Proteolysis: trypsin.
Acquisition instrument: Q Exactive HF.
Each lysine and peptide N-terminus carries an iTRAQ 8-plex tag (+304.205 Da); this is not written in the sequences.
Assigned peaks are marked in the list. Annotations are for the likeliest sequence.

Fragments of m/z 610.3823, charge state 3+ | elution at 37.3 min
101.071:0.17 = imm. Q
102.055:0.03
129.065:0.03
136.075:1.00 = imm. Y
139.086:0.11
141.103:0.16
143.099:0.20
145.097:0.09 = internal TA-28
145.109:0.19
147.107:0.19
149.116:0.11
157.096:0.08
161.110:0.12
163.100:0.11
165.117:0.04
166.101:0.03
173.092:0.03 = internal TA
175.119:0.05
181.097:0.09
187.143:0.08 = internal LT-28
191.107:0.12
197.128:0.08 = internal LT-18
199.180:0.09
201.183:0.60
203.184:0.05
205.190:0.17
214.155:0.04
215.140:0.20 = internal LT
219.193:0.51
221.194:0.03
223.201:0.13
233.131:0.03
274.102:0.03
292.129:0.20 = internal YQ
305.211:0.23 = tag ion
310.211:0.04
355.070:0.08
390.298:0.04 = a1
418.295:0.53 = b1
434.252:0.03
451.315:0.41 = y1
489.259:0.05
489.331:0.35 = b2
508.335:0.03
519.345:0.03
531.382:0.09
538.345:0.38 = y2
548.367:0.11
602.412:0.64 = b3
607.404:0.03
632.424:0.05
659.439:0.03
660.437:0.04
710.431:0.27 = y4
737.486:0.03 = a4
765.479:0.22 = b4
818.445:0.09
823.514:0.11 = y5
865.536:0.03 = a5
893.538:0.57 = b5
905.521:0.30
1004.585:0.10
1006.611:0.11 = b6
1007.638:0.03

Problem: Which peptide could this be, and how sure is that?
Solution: LALYQILTASK - 99%

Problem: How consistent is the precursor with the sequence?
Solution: With a calculated m/z of 610.3834, the error comes to -1.8 ppm.